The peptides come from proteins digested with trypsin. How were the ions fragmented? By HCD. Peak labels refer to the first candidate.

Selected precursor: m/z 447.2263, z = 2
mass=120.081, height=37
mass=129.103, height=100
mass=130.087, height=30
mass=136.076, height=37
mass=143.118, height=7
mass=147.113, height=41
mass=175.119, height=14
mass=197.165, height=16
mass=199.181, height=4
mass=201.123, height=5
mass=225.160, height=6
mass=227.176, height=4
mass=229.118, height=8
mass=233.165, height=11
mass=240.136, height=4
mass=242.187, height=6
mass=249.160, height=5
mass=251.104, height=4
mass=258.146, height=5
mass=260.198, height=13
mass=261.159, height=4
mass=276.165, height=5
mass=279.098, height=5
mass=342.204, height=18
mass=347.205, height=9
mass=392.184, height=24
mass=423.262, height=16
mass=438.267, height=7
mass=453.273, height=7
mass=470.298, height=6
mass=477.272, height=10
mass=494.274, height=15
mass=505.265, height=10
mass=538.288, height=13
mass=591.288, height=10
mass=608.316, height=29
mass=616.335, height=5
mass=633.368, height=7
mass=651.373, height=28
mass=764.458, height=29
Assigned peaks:
- 175.119: y1 +R
- 276.165: y2 +T
- 347.205: y3 +A
- 494.274: y4 +F
- 608.316: y5 +N
- 591.288: y5-NH3
- 258.146: a3
- 120.081: imm(F)
Ranked matches:
1. DGLNFATR: 0.99
Elemental formula: C38H60N12O13; Theoretical neutral mass: 892.4403 Da; Intensity explained: 20%; Bond coverage: 5 of 7; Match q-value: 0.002